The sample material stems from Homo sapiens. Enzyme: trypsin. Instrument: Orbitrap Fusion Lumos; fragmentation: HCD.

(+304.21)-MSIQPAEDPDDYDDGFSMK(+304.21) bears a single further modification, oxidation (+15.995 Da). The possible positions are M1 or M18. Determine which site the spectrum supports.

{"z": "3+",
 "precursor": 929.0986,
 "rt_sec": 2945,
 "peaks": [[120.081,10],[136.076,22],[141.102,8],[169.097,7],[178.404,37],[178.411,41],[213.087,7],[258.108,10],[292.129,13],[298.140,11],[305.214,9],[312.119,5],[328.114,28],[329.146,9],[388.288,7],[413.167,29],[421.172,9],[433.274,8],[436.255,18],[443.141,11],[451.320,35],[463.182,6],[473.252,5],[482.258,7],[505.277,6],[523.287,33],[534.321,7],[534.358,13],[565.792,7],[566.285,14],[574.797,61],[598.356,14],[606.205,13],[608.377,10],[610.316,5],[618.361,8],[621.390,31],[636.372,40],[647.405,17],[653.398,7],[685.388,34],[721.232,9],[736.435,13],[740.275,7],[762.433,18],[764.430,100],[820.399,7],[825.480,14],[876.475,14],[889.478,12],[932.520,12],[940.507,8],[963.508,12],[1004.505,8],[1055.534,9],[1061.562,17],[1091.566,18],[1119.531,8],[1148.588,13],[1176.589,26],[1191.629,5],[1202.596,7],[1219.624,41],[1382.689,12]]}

The signal assigned to b3 at 636.372, y3 at 685.388 and b4 at 764.430 is compatible with M18 and not with M1. The position is M18, as in (+304.21)-MSIQPAEDPDDYDDGFSM(+15.99)K(+304.21).

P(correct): 99%
Peak identities:
120.08 immonium F
136.08 immonium Y
292.13 internal-GFS
298.14 internal-PAE
305.21 intact tag
328.11 internal-DPD
413.17 internal-PAED
436.26 b1
443.14 internal-DPDD
451.32 y1
505.28 b2-H2O
523.29 b2
534.36 y2-CH4SO
598.36 y2
606.21 internal-PDDYD
608.38 a3
618.36 b3-H2O
621.39 y3-CH4SO
636.37 b3
685.39 y3
721.23 internal-PDDYDD
736.44 a4
764.43 b4
825.48 y5-CH4SO
889.48 y5
932.52 b6
940.51 y6-CH4SO
1004.51 y6
1055.53 y7-CH4SO
1061.56 b7
1119.53 y7
1148.59 a8
1176.59 b8